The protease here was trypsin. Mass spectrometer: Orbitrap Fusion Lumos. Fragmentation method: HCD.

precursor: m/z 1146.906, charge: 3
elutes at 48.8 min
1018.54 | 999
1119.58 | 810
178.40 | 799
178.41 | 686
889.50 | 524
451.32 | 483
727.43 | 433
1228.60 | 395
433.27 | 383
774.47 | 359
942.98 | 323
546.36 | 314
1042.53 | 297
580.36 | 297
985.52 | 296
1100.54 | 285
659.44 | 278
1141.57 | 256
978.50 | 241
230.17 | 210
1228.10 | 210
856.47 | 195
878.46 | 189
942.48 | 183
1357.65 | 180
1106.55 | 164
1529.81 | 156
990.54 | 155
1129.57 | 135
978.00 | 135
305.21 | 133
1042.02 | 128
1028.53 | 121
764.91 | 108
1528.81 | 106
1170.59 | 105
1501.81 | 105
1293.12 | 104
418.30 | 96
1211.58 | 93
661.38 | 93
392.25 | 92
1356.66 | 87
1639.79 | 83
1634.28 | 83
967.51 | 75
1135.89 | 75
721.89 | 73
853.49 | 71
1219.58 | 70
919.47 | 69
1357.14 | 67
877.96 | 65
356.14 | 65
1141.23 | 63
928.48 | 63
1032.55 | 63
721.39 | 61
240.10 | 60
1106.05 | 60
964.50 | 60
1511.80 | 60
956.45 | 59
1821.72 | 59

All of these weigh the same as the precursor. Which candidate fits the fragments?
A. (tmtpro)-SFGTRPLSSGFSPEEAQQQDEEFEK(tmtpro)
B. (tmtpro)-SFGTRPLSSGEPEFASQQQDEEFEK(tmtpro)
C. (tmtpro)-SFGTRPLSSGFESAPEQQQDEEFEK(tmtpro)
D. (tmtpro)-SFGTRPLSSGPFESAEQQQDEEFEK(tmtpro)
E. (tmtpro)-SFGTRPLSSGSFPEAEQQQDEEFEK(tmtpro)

The answer is A.

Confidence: 0.99
Fragment matches: [(451.32, "y1"), (727.43, "y3"), (1228.60, "y7"), (942.98, "b15^2 isotope"), (1042.53, "b17^2 isotope"), (580.36, "y2"), (985.52, "y5"), (1100.54, "y6"), (978.50, "b16^2 isotope"), (856.47, "y4"), (942.48, "b15^2"), (1529.81, "b12 isotope"), (978.00, "b16^2"), (305.21, "tag ion"), (1042.02, "b17^2"), (764.91, "b12^2"), (1528.81, "b12"), (1211.58, "y7-NH3"), (392.25, "b1"), (1356.66, "y8"), (967.51, "y5-H2O"), (721.89, "b11^2 isotope"), (853.49, "b5"), (877.96, "b14^2"), (356.14, "int. PEE"), (1141.23, "precursor-NH3^3"), (721.39, "b11^2"), (1106.05, "b18^2"), (1511.80, "b12-NH3")]